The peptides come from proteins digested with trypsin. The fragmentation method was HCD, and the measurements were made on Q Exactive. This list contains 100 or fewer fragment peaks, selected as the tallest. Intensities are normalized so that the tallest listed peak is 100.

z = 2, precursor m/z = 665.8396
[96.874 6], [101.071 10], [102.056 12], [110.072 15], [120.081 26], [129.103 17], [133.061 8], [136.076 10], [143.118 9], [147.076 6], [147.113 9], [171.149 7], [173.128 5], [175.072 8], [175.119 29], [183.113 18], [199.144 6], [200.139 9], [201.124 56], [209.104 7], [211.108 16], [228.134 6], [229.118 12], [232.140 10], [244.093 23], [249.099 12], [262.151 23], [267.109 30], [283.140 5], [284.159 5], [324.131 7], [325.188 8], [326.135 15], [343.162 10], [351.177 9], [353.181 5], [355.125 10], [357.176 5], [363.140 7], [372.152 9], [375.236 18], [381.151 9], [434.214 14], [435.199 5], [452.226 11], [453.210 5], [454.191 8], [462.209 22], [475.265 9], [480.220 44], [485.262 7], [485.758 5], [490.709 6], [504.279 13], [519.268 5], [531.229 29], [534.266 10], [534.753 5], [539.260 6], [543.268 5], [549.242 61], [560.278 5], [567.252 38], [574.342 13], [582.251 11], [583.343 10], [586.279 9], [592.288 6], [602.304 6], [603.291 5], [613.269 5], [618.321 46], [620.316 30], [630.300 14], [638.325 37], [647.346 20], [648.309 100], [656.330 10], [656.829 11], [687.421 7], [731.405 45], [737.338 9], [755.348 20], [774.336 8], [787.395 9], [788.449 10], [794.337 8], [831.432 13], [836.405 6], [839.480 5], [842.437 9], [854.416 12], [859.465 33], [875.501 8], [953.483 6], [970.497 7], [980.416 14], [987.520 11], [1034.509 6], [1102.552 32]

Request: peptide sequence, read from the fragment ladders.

The precursor sits at m/z 665.8396 with charge 2+, so the neutral mass is 1329.665 Da.

y ions, from the C-terminus, starting at water plus a proton (19.018):
y1 175.119: +156.101 = R
y2 262.151: +87.032 = S
y3 375.236: +113.085 = L/I
y4 504.279: +129.043 = E
y5 618.321: +114.042 = N
y6 731.405: +113.084 = L/I
y7 859.465: +128.060 = Q
y8 987.520: +128.055 = Q
y9 1102.552: +115.032 = D
From the final y ion to the full peptide (MH+): 228.12 = a mass that would fit D + L/I, or E + V

Result: {228.12}DQQLNELSR, incomplete where a mass is shown. L stands for leucine or isoleucine, which have the same mass.

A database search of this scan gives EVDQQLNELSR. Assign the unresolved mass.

228.12 = EV (calculated 228.111)
Its calculated mass is 1329.652 Da, and the precursor gives 1329.665.

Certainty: very likely, 90%
Fragment assignments:
imm Q: 101.071
a1+: 102.056
y1+: 175.119
a2+: 201.124
b2-H2O+: 211.108
b2+: 229.118
y2+: 262.151
b3-H2O+: 326.135
internal VDQ: 343.162
internal LNE: 357.176
internal DQQ: 372.152
y3+: 375.236
b4-H2O+: 454.191
y8-H2O++: 485.262
y4+: 504.279
y9-NH3++: 543.268
b5-H2O+: 582.251
y5+: 618.321
parent-H2O++: 656.829
y6+: 731.405
y7-NH3+: 842.437
y7+: 859.465
y8-NH3+: 970.497
y8+: 987.520
y9+: 1102.552